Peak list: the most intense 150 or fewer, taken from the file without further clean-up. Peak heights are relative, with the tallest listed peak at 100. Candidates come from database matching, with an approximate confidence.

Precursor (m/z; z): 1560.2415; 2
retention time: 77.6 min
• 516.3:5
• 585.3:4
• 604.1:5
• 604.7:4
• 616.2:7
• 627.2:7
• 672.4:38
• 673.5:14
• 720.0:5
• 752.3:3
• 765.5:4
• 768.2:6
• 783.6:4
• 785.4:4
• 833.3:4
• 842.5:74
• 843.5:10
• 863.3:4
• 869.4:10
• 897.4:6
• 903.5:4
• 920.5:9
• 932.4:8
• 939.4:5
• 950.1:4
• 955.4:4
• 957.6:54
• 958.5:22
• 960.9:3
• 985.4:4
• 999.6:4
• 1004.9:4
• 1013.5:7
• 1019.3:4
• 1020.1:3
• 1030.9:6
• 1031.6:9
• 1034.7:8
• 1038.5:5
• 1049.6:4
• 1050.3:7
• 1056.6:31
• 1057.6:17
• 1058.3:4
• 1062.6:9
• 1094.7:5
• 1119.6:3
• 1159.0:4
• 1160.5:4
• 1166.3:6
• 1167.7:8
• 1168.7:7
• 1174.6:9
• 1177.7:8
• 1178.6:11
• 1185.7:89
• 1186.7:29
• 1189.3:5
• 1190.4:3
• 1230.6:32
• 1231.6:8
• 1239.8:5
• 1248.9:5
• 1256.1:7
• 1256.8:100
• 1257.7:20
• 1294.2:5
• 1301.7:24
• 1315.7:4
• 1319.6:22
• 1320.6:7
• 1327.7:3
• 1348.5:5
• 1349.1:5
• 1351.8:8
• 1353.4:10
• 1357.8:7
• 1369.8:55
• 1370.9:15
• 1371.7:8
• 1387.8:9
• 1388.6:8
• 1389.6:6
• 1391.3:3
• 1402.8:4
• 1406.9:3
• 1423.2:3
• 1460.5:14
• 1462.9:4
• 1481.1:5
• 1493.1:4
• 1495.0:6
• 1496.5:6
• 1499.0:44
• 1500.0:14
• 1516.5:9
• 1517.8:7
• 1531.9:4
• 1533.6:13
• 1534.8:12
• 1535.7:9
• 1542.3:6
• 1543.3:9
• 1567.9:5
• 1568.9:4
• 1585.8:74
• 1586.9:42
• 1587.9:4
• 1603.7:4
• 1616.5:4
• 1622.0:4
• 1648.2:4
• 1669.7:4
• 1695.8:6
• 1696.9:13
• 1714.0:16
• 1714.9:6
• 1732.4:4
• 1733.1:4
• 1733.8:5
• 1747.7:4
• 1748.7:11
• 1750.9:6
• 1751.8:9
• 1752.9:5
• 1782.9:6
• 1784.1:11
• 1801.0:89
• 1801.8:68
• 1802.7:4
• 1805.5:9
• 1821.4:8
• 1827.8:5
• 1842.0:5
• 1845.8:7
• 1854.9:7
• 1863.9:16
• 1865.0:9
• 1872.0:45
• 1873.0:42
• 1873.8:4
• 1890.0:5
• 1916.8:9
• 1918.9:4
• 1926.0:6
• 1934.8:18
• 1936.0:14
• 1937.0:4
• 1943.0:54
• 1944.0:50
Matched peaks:
- y13, 1256.8
- y12, 1185.7
- y18, 1801.0
- y9, 842.5
- y16, 1585.8
- y18 M+1, 1801.8
- y14, 1369.8
- y20, 1943.0
- y10, 957.6
- y20 M+1, 1944.0
- y19, 1872.0
- y15, 1499.0
- y16 M+1, 1586.9
- y19 M+1, 1873.0
- y7, 672.4
- b12-H2O, 1230.6
- y11, 1056.6
- y12 M+1, 1186.7
- b13-H2O, 1301.7
- b13, 1319.6
- y10 M+1, 958.5
- y13 M+1, 1257.7
- b19, 1934.8
- y11 M+1, 1057.6
- y17, 1714.0
- b18, 1863.9
- y14 M+1, 1370.9
- y15 M+1, 1500.0
- y29^2+, 1460.5
- b19 M+1, 1936.0
- y7 M+1, 673.5
- y17-NH3, 1696.9
- y9 M+1, 843.5
- b18 M+1, 1865.0
- b19-H2O, 1916.8
- b10-H2O, 1031.6
- b9-H2O, 932.4
- y14-H2O, 1351.8
- b11, 1177.7
- y12-H2O, 1167.7
- b18-H2O, 1845.8
- y19-NH3, 1854.9
- b13 M+1, 1320.6
- y17 M+1, 1714.9
- y17-H2O, 1695.8
- y18-H2O, 1782.9
- y20-NH3, 1926.0
- b17, 1750.9
- y13-NH3, 1239.8
- b17-NH3, 1733.8
- b5-H2O, 516.3
- y16-H2O, 1567.9
- b11-NH3, 1160.5
- b10, 1049.6
- y8, 785.4
- b16-H2O, 1603.7
Putative peptide: EAGFESVDDVQAASQSELAEVDGIGNALAAR (99%)
Mods: none
Calculated mass: 3118.4691 Da
Mass error: -0.2 ppm
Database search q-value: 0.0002
Source protein: Large ribosomal subunit protein eL32 (FQA18_18285, A0A558FWI8)
Neutral mass: 3118.468 Da
Stretches of unproven order: E1-A2, G3-V10, G25-R31

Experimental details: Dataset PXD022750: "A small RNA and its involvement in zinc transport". The specimen is from Haloferax volcanii. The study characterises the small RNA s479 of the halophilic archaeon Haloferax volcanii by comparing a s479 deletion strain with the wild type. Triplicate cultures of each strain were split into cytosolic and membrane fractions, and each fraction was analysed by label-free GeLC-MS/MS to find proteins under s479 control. Conditions of this sample: strain: H66; genotype: wild type; material: cells; extract: cytosolic fraction; medium: Hv-Ca medium with uracil; time: exponential phase (OD650 0.6-0.74). Peptides were generated by digestion with trypsin. Instrument: LTQ Orbitrap Velos (fragmentation by CID). Fragment m/z values are accurate only to about 0.5.